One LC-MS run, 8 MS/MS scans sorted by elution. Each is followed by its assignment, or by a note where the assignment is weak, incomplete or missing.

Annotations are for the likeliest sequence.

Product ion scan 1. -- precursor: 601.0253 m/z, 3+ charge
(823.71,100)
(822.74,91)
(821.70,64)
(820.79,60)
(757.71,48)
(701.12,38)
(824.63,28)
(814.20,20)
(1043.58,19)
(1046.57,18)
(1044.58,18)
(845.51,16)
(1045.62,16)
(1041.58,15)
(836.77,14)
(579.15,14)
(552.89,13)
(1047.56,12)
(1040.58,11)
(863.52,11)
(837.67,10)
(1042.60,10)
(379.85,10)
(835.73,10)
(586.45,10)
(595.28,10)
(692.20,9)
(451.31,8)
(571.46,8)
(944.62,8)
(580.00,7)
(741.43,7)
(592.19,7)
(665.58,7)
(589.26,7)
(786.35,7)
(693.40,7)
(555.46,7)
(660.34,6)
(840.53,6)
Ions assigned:
m/z 379.85: b(4) 2+
m/z 571.46: b(8) 2+
m/z 595.28: precursor-H2O 3+
m/z 660.34: y(6)
m/z 665.58: b(10) 2+
m/z 701.12: b(11) 2+
m/z 741.43: b(4)-NH3
m/z 757.71: b(12) 2+
m/z 814.20: b(13) 2+
m/z 840.53: b(5)-NH3
m/z 845.51: y(8)
m/z 944.62: y(9)
m/z 1043.58: y(10)
Ranking:
  [TMTpro]-ARPEVVGQTSALLR: 99%

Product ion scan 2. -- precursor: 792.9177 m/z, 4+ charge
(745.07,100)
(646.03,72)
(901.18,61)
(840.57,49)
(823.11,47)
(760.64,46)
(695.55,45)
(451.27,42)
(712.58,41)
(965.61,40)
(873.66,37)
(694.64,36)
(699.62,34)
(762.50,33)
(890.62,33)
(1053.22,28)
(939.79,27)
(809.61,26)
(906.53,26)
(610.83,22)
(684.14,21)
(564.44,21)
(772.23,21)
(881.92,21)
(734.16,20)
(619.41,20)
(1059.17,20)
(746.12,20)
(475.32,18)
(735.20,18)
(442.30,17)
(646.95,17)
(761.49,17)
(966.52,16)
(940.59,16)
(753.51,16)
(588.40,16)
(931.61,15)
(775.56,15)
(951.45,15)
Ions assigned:
m/z 619.41: b(4)
m/z 646.03: y(12) 2+
m/z 694.64: y(13) 2+
m/z 745.07: y(14) 2+
m/z 823.11: y(16) 2+
m/z 840.57: b(15) 2+
m/z 881.92: b(16)-H2O 2+
m/z 901.18: y(18) 2+
m/z 939.79: b(17) 2+
m/z 965.61: y(19) 2+ or b(8)
Ranking:
  [TMTpro]-SVGASDGSSWEGVGVTPHVVVPAEEALAR picked at isotope +1: 80%
  something else: 20%

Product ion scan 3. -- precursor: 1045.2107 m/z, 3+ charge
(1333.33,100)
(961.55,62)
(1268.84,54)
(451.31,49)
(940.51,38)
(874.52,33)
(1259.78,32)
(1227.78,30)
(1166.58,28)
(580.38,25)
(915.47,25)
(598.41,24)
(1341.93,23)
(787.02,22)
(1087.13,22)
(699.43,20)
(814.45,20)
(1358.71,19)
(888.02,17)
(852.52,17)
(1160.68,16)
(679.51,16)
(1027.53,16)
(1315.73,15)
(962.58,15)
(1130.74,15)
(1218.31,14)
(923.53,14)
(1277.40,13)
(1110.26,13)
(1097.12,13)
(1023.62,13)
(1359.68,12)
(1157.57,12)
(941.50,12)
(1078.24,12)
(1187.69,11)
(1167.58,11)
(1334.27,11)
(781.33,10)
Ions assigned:
m/z 451.31: y(1)
m/z 580.38: y(2)-H2O
m/z 598.41: y(2)
m/z 699.43: y(3)
m/z 814.45: y(4)
m/z 874.52: b(6)
m/z 915.47: y(5)
m/z 923.53: b(16) 2+
m/z 961.55: b(7)
m/z 962.58: b(7) isotope
m/z 1027.53: y(6)-NH3
m/z 1078.24: y(17)-H2O 2+
m/z 1087.13: y(17) 2+
m/z 1110.26: b(19) 2+
m/z 1130.74: y(18) 2+
m/z 1157.57: y(7)
m/z 1160.68: b(20) 2+
m/z 1187.69: b(9)
m/z 1218.31: b(21) 2+
m/z 1259.78: b(22)-H2O 2+
m/z 1268.84: b(22) 2+
m/z 1315.73: b(10)
m/z 1333.33: b(23)-H2O 2+
Ranking:
  [TMTpro]-AIGSQLSPEQGSSGIEMLETDTFK[TMTpro]: 90%

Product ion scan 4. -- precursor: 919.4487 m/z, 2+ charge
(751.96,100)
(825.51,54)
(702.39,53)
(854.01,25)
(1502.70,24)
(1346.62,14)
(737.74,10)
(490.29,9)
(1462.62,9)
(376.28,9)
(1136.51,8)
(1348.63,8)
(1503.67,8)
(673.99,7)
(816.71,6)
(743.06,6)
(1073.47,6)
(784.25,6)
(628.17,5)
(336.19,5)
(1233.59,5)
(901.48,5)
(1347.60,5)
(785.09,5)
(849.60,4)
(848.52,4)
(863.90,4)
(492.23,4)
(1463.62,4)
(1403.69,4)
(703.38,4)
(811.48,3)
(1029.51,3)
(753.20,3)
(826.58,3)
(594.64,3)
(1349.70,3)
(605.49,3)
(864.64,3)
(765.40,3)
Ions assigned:
m/z 336.19: y(3)
m/z 376.28: b(1)
m/z 490.29: b(2)
m/z 492.23: y(5)
m/z 605.49: y(6)
m/z 702.39: b(4)
m/z 703.38: b(4) isotope
m/z 765.40: y(7)
m/z 1073.47: b(7)
m/z 1136.51: y(10)
m/z 1346.62: b(9)
m/z 1347.60: b(9) isotope
m/z 1348.63: y(12)
m/z 1349.70: y(12) isotope
m/z 1403.69: b(10)
m/z 1462.62: y(13)
m/z 1463.62: y(13) isotope
m/z 1502.70: b(11)
m/z 1503.67: b(11) isotope
Ranking:
  [TMTpro]-ANPDPNC[Carbamidomethyl]C[Carbamidomethyl]LGVFGL: 99%

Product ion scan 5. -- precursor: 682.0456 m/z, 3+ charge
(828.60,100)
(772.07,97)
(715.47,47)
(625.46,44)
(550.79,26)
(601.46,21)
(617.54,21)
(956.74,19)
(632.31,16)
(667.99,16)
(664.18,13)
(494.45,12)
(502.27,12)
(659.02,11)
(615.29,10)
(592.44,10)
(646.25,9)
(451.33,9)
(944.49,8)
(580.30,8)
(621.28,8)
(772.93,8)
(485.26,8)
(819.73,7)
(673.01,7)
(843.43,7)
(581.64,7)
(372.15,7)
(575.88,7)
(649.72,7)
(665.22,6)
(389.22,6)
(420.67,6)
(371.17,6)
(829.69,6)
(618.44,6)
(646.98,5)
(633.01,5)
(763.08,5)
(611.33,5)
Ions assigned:
m/z 371.17: y(3)-H2O
m/z 372.15: y(3)-NH3
m/z 389.22: y(3)
m/z 485.26: y(4)-NH3
m/z 494.45: b(7) 2+
m/z 502.27: y(4)
m/z 550.79: b(8) 2+
m/z 592.44: b(9)-H2O 2+
m/z 601.46: b(9) 2+
m/z 615.29: y(5)
m/z 659.02: b(10) 2+
m/z 715.47: b(11) 2+
m/z 763.08: b(12)-H2O 2+
m/z 772.07: b(12) 2+
m/z 828.60: b(13) 2+
m/z 843.43: y(7)
m/z 944.49: y(8)
m/z 956.74: b(15) 2+
Ranking:
  [TMTpro]-APVNTAELTDLLIQQN: 90%

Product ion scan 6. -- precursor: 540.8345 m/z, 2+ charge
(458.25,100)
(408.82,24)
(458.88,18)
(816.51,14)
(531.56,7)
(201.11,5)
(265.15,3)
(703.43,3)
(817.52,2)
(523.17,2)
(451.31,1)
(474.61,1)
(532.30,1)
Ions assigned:
m/z 265.15: y(2)
m/z 703.43: b(4)
m/z 816.51: b(5)
m/z 817.52: b(5) isotope
Ranking:
  [TMTpro]-DAVLLVF: 75%
  something else: 25%

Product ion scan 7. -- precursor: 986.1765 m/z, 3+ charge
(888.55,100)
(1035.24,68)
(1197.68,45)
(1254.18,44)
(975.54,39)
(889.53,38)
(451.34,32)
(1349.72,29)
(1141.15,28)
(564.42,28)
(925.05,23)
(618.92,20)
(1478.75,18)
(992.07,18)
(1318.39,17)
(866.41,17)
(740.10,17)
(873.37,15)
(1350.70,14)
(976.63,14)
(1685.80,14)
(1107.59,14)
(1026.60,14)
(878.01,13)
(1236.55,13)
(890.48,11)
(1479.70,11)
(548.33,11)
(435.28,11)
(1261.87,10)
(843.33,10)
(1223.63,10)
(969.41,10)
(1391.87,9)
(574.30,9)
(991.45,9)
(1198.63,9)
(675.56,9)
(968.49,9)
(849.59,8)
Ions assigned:
m/z 435.28: y(3)
m/z 548.33: y(4)
m/z 574.30: b(3)
m/z 618.92: b(8) 2+
m/z 740.10: y(13) 2+
m/z 866.41: b(5)
m/z 878.01: b(12) 2+
m/z 888.55: y(8)
m/z 889.53: y(8) isotope
m/z 975.54: y(9)
m/z 976.63: y(9) isotope
m/z 991.45: b(14) 2+
m/z 1035.24: b(15) 2+
m/z 1107.59: b(7)
m/z 1236.55: b(8)
m/z 1261.87: b(20) 2+
m/z 1318.39: b(21) 2+
m/z 1349.72: b(9)
m/z 1350.70: b(9) isotope
m/z 1391.87: b(22) 2+
m/z 1478.75: b(10) or y(13)
Ranking:
  [TMTpro]-GPN[Deamidated]EYIQEIEFENLSPGSVIIFR: 85%
  something else: 15%

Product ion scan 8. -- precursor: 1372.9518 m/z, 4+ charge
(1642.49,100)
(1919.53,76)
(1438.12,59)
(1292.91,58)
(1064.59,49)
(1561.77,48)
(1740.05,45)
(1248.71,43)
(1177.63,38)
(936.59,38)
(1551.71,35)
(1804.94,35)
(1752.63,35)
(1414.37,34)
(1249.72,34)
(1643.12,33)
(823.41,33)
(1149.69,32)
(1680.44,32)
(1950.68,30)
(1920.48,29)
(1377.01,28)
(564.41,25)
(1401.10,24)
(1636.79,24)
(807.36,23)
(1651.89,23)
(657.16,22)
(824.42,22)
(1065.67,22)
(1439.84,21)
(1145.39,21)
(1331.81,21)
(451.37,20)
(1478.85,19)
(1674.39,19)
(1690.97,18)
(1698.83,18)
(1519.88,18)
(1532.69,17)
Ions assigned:
m/z 451.37: y(1)
m/z 564.41: y(2)
m/z 807.36: y(4)
m/z 823.41: b(4)
m/z 824.42: b(4) isotope
m/z 936.59: y(5)
m/z 1064.59: y(6)
m/z 1065.67: y(6) isotope
m/z 1149.69: b(16) 2+
m/z 1177.63: y(7)
m/z 1248.71: y(8)
m/z 1249.72: y(8) isotope
m/z 1636.79: y(35) 3+
m/z 1651.89: b(11)
m/z 1740.05: b(23) 2+
m/z 1950.68: b(26) 2+
Ranking:
  [TMTpro]-EFLEPDSWETLDQQQFFTEEELK[TMTpro]EYENIIALQENELK[TMTpro] picked at isotope +1: 85%
  something else: 15%

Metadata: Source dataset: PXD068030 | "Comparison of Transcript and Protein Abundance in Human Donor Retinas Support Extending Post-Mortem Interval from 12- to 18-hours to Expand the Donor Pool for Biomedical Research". The sample material stems from Homo sapiens. The study tested whether extending the post-mortem interval from 12 to 18 hours changes transcript and protein abundance in human donor retinas. Paired eyes from 7 donors were used: the right eye retina was preserved at 12 hours and the left eye at 18 hours. Proteins were measured by TMTpro 16-plex quantitative proteomics, with all samples in one multiplex split into high-pH fractions. Sample details: material: retina (macular punch inferior to fovea); mixed in multiplex: post-mortem interval 12 h and 18 h, 7 donors; fraction: high pH fraction 26% acetonitrile. Protease used: trypsin. Which instrument and fragmentation? Orbitrap Eclipse and CID. Fragments were measured at unit resolution, so match them within 0.5 m/z.